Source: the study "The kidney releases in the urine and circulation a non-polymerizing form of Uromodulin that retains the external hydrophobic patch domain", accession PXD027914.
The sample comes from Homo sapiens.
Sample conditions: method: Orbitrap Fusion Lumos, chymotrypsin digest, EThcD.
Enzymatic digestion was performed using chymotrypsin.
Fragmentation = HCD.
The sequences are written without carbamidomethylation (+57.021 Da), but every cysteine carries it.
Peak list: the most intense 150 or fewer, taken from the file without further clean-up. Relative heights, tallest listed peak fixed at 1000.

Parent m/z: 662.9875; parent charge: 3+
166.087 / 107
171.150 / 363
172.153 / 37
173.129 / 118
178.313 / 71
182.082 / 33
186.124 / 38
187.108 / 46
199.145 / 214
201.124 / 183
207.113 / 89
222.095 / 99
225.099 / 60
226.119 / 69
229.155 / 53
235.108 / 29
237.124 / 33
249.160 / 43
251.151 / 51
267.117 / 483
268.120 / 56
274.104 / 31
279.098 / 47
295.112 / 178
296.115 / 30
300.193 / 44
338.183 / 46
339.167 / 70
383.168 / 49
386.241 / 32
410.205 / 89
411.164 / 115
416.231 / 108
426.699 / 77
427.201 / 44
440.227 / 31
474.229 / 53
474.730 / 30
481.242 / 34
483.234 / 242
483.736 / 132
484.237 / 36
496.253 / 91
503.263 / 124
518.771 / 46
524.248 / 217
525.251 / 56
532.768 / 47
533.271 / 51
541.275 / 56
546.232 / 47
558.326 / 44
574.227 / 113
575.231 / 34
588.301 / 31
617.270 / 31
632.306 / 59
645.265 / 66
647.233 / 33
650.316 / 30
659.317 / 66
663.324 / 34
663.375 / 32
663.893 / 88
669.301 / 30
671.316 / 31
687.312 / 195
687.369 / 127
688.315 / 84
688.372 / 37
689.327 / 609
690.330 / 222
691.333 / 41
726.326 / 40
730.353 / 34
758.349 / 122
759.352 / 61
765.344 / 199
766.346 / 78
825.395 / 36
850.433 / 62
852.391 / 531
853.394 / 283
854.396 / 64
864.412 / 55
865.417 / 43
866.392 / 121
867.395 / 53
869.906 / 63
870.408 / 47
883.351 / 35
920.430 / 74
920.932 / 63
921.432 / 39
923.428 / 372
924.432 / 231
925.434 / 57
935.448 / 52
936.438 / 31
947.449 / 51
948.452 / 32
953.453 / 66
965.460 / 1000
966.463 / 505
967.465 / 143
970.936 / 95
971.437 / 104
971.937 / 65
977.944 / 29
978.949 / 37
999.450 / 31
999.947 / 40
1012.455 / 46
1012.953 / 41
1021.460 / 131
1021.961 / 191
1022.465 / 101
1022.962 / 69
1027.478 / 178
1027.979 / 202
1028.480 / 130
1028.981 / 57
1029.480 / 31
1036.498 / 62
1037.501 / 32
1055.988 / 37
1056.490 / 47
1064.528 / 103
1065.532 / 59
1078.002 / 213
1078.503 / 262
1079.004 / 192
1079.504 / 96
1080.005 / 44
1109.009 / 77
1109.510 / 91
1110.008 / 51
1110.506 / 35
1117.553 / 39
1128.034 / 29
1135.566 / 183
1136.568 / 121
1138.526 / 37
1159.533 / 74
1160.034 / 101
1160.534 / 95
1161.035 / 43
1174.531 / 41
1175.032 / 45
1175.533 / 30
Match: VTGKTAEYDVAYGESHLF
Confidence in the match: secure, 99%
Mods: none
Molecular formula: C90H131N21O30
Theoretical neutral mass: 1985.9371 Da
Backbone bonds with an ion: 13 of 17
Taxon: Homo sapiens
Neutral mass: 1985.941 Da
Order not shown by the fragments: V1-T2, G3-K4, T5-A6, H16-L17
Peak assignments: y1 at 166.087; a2 at 173.129; internal GK at 186.124; b2 at 201.124; internal AY-CO at 207.113; internal SH at 225.099; internal AY at 235.108; internal HL at 251.151; internal GES at 274.104; internal YD at 279.098; internal SHL at 338.183; b4 at 386.241; internal GESH at 411.164; y3 at 416.231; y7(2+) at 426.699; y7(2+) isotope at 427.201; b9-H2O(2+) at 474.229; b9-H2O(2+) isotope at 474.730; b9(2+) at 483.234; b9(2+) isotope at 483.736; b9(2+) 2nd isotope at 484.237; y4 at 503.263; b10(2+) at 532.768; b10(2+) isotope at 533.271; b6 at 558.326; y5 at 632.306; y6-H2O at 671.316; b7 at 687.369; b7 isotope at 688.372; y6 at 689.327; y6 isotope at 690.330; y6 2nd isotope at 691.333; b8 at 850.433; y7 at 852.391; y7 isotope at 853.394; y7 2nd isotope at 854.396; y8 at 923.428; y8 isotope at 924.432; y8 2nd isotope at 925.434; b9-H2O at 947.449; b9-H2O isotope at 948.452; b9 at 965.460; b9 isotope at 966.463; b9 2nd isotope at 967.465; b10 at 1064.528; b10 isotope at 1065.532; b11-H2O at 1117.553; b11 at 1135.566; b11 isotope at 1136.568